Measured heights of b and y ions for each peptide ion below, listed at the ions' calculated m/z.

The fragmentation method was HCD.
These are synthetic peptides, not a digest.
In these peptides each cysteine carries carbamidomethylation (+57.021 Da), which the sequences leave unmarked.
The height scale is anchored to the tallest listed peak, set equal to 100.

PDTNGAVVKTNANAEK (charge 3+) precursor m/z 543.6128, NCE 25
147.11(10) = y1; 213.09(25) = b2; 276.16(3) = y2; 314.13(7) = b3; 374.19(3) = y7++; 428.18(2) = b4;
438.23(12) = y8++; 487.77(13) = y9++; 492.26(3) = b10++; 532.27(3) = y5; 556.24(11) = b6; 572.82(4) = y11++;
601.33(22) = y12++; 646.32(8) = y6; 655.30(17) = b7; 658.35(23) = y13++; 708.88(97) = y14++; 741.86(4) = b15++;
747.36(30) = y7; 754.37(14) = b8; 766.39(100) = y15++; 875.46(17) = y8; 974.53(8) = y9

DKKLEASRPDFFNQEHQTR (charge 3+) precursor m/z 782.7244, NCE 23
175.12(3) = y1; 244.13(23) = b2; 271.15(2) = y4++; 276.17(3) = y2; 372.22(22) = b3; 404.23(3) = y3;
456.72(4) = y7++; 464.76(4) = b8++; 485.31(21) = b4; 530.25(2) = y8++; 541.28(9) = y4; 570.80(23) = b10++;
603.79(8) = y9++; 614.35(10) = b5; 685.39(4) = b6; 709.83(4) = y11++; 717.87(4) = b12++; 774.89(6) = b13++;
787.88(5) = y12++; 798.39(4) = y6; 831.39(13) = y13++; 838.92(3) = b14++; 866.91(37) = y14++; 903.44(11) = b15++;
931.43(61) = y15++; 987.97(100) = y16++; 1052.02(48) = y17++; 1140.60(3) = b10; 1206.57(6) = y9

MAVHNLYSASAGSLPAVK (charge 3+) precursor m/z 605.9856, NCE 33
147.11(18) = y1; 159.11(2) = y3++; 203.08(6) = b2; 246.18(10) = y2; 317.22(3) = y3; 371.73(2) = y8++;
414.27(87) = y4; 415.20(2) = b7++; 439.21(8) = b4; 458.72(7) = b8++; 527.36(9) = y5; 537.76(2) = b10++;
553.26(19) = b5; 614.39(20) = y6; 666.34(41) = b6; 671.41(100) = y7; 701.84(11) = b14++; 742.45(30) = y8;
785.89(14) = b16++; 900.51(3) = y10; 916.43(11) = b8

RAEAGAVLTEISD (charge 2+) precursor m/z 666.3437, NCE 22
134.04(3) = y1; 221.08(73) = y2; 228.15(1) = b2; 328.18(1) = b7++; 334.16(31) = y3; 357.19(2) = b3;
384.72(11) = b8++; 428.23(2) = b4; 435.25(18) = b9++; 463.20(11) = y4; 485.25(1) = b5; 499.77(75) = b10++;
556.31(100) = b11++; 564.25(15) = y5; 599.82(83) = b12++; 655.35(33) = b7; 677.34(13) = y6; 768.44(33) = b8;
776.40(3) = y7; 847.44(1) = y8; 869.48(17) = b9; 904.46(1) = y9; 975.50(1) = y10; 998.53(79) = b10;
1111.61(37) = b11

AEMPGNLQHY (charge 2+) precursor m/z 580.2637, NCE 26
182.08(2) = y1; 201.09(77) = b2; 319.14(6) = y2; 332.13(9) = b3; 414.70(75) = y7++; 429.18(2) = b4;
447.20(3) = y3; 480.22(42) = y8++; 486.20(1) = b5; 489.73(1) = b9++; 544.75(1) = y9++; 560.28(3) = y4;
600.24(1) = b6; 674.33(3) = y5; 713.33(1) = b7; 731.35(10) = y6; 828.40(100) = y7; 959.44(13) = y8;
978.45(1) = b9; 1088.48(1) = y9

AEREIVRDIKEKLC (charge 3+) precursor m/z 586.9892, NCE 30
179.05(100) = y1; 292.13(25) = y2; 357.19(3) = b3; 395.73(5) = y6++; 420.23(7) = y3; 427.75(9) = b7++;
485.26(23) = b8++; 486.23(4) = b4; 549.27(8) = y4; 605.85(10) = b10++; 637.37(5) = y10++; 670.37(15) = b11++;
677.37(4) = y5; 701.89(4) = y11++; 734.42(80) = b12++; 790.45(6) = y6; 790.96(97) = b13++